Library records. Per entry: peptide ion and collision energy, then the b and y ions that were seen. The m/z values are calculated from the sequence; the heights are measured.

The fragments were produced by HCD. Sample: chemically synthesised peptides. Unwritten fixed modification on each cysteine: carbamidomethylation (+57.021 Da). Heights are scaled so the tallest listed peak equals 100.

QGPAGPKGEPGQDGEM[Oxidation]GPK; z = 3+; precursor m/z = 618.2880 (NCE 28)
[
147.1128, 2 y1
186.0873, 17 b2
244.1656, 5 y2
283.1401, 19 b3
301.1870, 9 y3
354.1772, 3 b4
375.1603, 5 y7++
411.7089, 4 b9++
439.1896, 9 y8++
448.2224, 7 y4
460.2352, 5 b10++
488.7460, 6 b11++
516.2267, 100 y10++
577.2650, 5 y5
610.2888, 5 b13++
634.2865, 33 y6
721.8326, 10 y14++
749.3134, 58 y7
785.8619, 6 y16++
822.4105, 14 b9
834.3883, 27 y17++
862.8990, 8 y18++
877.3720, 10 y8
934.3935, 13 y9
976.4847, 2 b11
1031.4463, 13 y10
1217.5103, 2 y12
]

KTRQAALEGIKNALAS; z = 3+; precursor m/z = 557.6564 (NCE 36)
[
106.0499, 100 y1
177.0870, 88 y2
230.1499, 1 b2
257.6584, 1 b4++
290.1711, 2 y3
293.1770, 12 b5++
328.6956, 51 b6++
385.2376, 54 b7++
386.2510, 6 b3
449.7589, 35 b8++
478.2696, 39 b9++
514.3096, 3 b4
534.8116, 28 b10++
585.3467, 9 b5
598.8591, 16 b11++
603.3461, 8 y6
655.8806, 17 b12++
656.3839, 36 b6
691.3992, 59 b13++
716.4301, 1 y7
747.9412, 31 b14++
769.4679, 18 b7
773.4516, 7 y8
783.4597, 13 b15++
898.5105, 11 b8
902.4942, 4 y9
955.5320, 9 b9
1015.5782, 1 y10
1068.6160, 17 b10
1196.7109, 1 b11
]

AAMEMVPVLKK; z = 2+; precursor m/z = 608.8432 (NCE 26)
[
143.0815, 14 b2
147.1128, 9 y1
274.1220, 15 b3
275.2078, 14 y2
388.2918, 9 y3
403.1646, 25 b4
407.7646, 2 y7++
472.2859, 11 y8++
487.3603, 2 y4
534.2051, 20 b5
537.8062, 100 y9++
573.3247, 25 y10++
584.4130, 97 y5
633.2735, 15 b6
683.4814, 45 y6
730.3262, 1 b7
814.5219, 72 y7
829.3947, 2 b8
942.4787, 3 b9
943.5645, 65 y8
1070.5737, 1 b10
1074.6050, 23 y9
1145.6421, 1 y10
]

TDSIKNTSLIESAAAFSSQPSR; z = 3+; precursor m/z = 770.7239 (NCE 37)
[
175.1190, 62 y1
217.0819, 27 b2
244.1348, 14 y4++
359.2037, 62 y3
487.2623, 17 y4
574.2944, 35 y5
661.3264, 79 y6
808.3948, 100 y7
847.4156, 29 b8
879.4319, 83 y8
950.4690, 68 y9
960.4996, 73 b9
1021.5061, 20 y10
1108.5382, 31 y11
1237.5808, 15 y12
]

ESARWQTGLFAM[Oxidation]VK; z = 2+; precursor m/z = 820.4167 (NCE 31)
[
147.1128, 96 y1
217.0819, 8 b2
246.1812, 73 y2
288.1190, 8 b3
393.2166, 45 y3
444.2201, 32 b4
458.7172, 10 b8++
464.2537, 34 y4
515.2593, 44 b9++
588.7935, 59 b10++
611.3221, 25 y5
624.3120, 62 b11++
630.2994, 12 b5
697.8297, 24 b12++
712.3794, 7 y12++
747.3639, 9 b13++
755.8954, 31 y13++
758.3580, 34 b6
781.4277, 12 y7
859.4057, 18 b7
882.4753, 14 y8
916.4272, 32 b8
1010.5339, 10 y9
1029.5112, 100 b9
1176.5796, 71 b10
1247.6167, 83 b11
1394.6521, 37 b12
1493.7206, 31 b13
]

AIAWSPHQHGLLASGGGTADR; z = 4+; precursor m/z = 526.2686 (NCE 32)
[
175.1190, 47 y1
181.0951, 4 y3++
185.1284, 100 b2
231.6190, 13 y4++
256.1656, 26 b3
260.1297, 5 y5++
290.1459, 20 y2
360.6672, 10 y8++
361.1830, 75 y3
400.2087, 4 b11+++
442.2449, 8 b4
462.2307, 41 y4
519.2521, 49 y5
525.2659, 4 y16+++
529.2769, 13 b5
543.2674, 26 b10++
576.2736, 61 y6
599.8094, 62 b11++
606.3100, 6 y13++
633.2951, 86 y7
639.9820, 5 y19+++
643.3185, 11 b20+++
656.3515, 20 b12++
670.3393, 11 y14++
691.8701, 12 b13++
720.3271, 78 y8
735.3860, 4 b14++
738.8688, 11 y15++
787.3951, 20 y16++
791.3642, 47 y9
830.9111, 21 y17++
904.4483, 15 y10
1198.6116, 5 b11
1211.6127, 6 y13
]

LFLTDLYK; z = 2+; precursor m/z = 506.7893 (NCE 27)
[
147.1128, 10 y1
261.1598, 64 b2
310.1761, 5 y2
374.2438, 2 b3
376.7131, 2 y6++
423.2602, 3 y3
450.2473, 5 y7++
538.2871, 6 y4
590.3184, 2 b5
639.3348, 26 y5
703.4025, 4 b6
752.4189, 100 y6
899.4873, 25 y7
]

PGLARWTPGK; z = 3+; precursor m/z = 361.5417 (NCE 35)
[
147.1128, 69 y1
151.0972, 1 y3++
155.0815, 50 b2
204.1343, 62 y2
248.1555, 14 b5++
268.1656, 8 b3
301.1870, 100 y3
339.2027, 2 b4
341.1952, 8 b6++
391.7190, 18 b7++
402.2347, 7 y4
408.2298, 9 y7++
440.2454, 3 b8++
464.7718, 11 y8++
468.7561, 2 b9++
493.2825, 53 y9++
495.3038, 9 b5
588.3140, 3 y5
681.3831, 6 b6
744.4152, 3 y6
782.4308, 19 b7
815.4523, 17 y7
]

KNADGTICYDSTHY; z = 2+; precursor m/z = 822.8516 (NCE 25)
[
182.0812, 1 y1
243.1452, 14 b2
314.1823, 12 b3
319.1401, 69 y2
420.1878, 16 y3
429.2092, 67 b4
486.2307, 3 b5
507.2198, 36 y4
587.2784, 11 b6
622.2467, 19 y5
700.3624, 26 b7
732.3146, 100 b13++
758.8041, 13 y13++
785.3101, 21 y6
860.3931, 12 b8
945.3407, 52 y7
1023.4564, 10 b9
1058.4248, 22 y8
1138.4834, 22 b10
1159.4724, 5 y9
1216.4939, 44 y10
1225.5154, 4 b11
1326.5631, 21 b12
1331.5209, 13 y11
1402.5580, 15 y12
1516.6010, 10 y13
]

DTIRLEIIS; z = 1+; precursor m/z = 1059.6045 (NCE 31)
[
217.0819, 5 b2
330.1660, 7 b3
486.2671, 22 b4
599.3511, 5 b5
728.3937, 44 b6
730.4457, 5 y6
841.4778, 33 b7
843.5298, 10 y7
944.5775, 100 y8
954.5618, 50 b8
]

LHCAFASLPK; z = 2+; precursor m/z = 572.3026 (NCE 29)
[
147.1128, 11 y1
244.1656, 75 y2
251.1503, 100 b2
357.2496, 6 y3
411.1809, 18 b3
444.2816, 3 y4
482.2180, 6 b4
515.3188, 5 y5
515.7606, 95 y9++
629.2864, 4 b5
662.3872, 7 y6
700.3235, 7 b6
733.4243, 23 y7
787.3556, 16 b7
893.4550, 98 y8
900.4396, 11 b8
997.4924, 2 b9
]

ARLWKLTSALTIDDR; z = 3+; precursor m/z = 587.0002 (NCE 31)
[
175.1190, 63 y1
228.1455, 4 b2
290.1459, 100 y2
341.2296, 6 b3
366.6980, 3 y6++
384.7476, 23 b6++
405.1729, 38 y3
435.2714, 17 b7++
478.7874, 3 b8++
514.3060, 14 b9++
518.2569, 32 y4
527.3089, 36 b4
570.8480, 12 b10++
619.3046, 80 y5
655.4039, 29 b5
732.3887, 43 y6
735.4274, 14 b13++
768.4879, 17 b6
803.4258, 27 y7
869.5356, 4 b7
890.4578, 39 y8
991.5055, 21 y9
]

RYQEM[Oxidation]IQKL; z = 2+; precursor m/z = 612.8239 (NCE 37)
[
132.1019, 3 y1
260.1969, 52 y2
289.1401, 9 b4++
320.1717, 13 b2
362.6578, 33 b5++
388.2554, 4 y3
448.2303, 32 b3
501.3395, 1 y4
577.2729, 100 b4
648.3749, 1 y5
724.3083, 96 b5
837.3923, 35 b6
965.4509, 30 b7
]